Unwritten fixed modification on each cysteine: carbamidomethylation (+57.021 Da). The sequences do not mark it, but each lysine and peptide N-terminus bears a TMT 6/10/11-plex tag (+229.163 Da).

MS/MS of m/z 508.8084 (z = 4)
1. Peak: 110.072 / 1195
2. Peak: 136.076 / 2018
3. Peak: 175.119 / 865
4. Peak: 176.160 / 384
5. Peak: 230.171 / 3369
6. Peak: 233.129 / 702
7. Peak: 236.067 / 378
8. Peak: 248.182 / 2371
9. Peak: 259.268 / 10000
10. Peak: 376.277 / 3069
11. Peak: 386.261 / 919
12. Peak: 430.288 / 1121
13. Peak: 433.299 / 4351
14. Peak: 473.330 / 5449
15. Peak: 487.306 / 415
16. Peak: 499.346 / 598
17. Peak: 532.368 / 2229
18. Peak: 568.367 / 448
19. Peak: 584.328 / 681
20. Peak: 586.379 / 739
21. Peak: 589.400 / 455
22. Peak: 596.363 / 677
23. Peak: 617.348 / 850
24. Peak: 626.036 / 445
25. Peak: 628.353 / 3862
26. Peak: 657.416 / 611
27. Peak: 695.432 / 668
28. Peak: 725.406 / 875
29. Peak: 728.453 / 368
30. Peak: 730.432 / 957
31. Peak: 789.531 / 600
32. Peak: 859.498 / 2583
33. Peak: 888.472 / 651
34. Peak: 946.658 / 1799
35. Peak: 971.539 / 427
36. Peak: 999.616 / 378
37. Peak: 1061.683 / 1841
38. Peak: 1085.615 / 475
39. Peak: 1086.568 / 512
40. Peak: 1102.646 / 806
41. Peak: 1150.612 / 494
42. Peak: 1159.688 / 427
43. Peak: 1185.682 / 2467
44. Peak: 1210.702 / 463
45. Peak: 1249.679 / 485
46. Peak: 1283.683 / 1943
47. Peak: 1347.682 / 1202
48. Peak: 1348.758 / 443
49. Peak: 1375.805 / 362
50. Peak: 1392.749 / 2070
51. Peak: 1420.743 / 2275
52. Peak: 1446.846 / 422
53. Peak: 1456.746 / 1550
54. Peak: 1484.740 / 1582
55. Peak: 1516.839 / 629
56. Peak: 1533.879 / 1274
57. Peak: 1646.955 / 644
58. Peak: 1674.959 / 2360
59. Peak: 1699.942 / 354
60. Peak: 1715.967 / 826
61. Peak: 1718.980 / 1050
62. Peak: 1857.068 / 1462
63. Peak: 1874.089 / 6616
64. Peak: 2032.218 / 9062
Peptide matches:
- GVISAAQDDKGRK (confident)
Modifications: only the fixed ones; Formula: C79[13C]12H157N22[15N]3O26; Calculated monoisotopic mass: 2031.2045 Da; Mass error: -0.0 ppm; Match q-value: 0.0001; Protein: Ribosomal large subunit pseudouridine synthase B (rluB, P35159); Protein's organism: Bacillus subtilis; Measured neutral mass: 2031.204 Da
Labelled peaks:
tag ion	230.171
y1+	376.277
b2+	386.261
b3+	499.346
b4-H2O+	568.367
b4+	586.379
y3+	589.400
b5+	657.416
b6+	728.453
y4+	946.658
b8+	971.539
y5+	1061.683
b9+	1086.568
y6-NH3+	1159.688
y8+	1375.805
y9+	1446.846
y10+	1533.879
y11+	1646.955
parent+	2032.218

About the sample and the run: The material is from Bacillus subtilis PY79. Peptides were generated by digestion with trypsin. Measurements were performed with Orbitrap Fusion as the instrument.